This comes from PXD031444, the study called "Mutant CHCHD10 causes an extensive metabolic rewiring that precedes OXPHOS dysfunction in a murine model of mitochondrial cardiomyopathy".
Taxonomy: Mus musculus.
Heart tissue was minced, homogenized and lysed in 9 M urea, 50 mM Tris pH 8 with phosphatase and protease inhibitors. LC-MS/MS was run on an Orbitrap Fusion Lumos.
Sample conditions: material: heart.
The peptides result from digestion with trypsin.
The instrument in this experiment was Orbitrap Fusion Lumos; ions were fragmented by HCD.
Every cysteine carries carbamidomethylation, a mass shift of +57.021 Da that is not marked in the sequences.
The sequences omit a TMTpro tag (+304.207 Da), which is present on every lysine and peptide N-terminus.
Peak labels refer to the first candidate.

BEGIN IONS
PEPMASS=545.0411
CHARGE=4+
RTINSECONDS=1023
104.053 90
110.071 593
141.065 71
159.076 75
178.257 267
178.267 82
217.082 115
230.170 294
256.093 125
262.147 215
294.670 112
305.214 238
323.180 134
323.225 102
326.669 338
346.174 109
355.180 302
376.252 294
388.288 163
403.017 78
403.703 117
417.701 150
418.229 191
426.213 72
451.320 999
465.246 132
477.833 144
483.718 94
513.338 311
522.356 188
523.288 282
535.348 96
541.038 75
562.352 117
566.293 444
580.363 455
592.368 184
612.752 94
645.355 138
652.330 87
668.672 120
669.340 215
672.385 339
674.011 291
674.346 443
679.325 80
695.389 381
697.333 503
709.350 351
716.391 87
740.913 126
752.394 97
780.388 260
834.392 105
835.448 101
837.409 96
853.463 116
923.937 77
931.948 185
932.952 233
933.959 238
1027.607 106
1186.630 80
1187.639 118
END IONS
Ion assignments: 451.32 y1 +K, 522.36 y2 +A, 477.83 y3++ +K, 535.35 y4++ +D, 592.37 y5++ +N, 672.39 y6++ +C, 740.91 y7++ +H, 465.25 b1 +C, 566.29 b2 +T, 697.33 b3 +M, 834.39 b4 +H, 417.70 b4++, 679.33 b3-H2O, 669.34 a3, 104.05 imm. M, 110.07 imm. H, 305.21 tag ion
Peptide matches:
* CTMHCNDKAK	99%
Chemical formula: C72[13C]21H156N20[15N]6O26S3; Calculated monoisotopic mass: 2176.1373 Da; Precursor error: -0.9 ppm; Bonds covered: 9 of 9; Source protein: Protein FAM136A (Fam136a, Q9CR98); Species: Mus musculus; Neutral mass: 2176.135 Da; Residues whose order the peaks leave open: none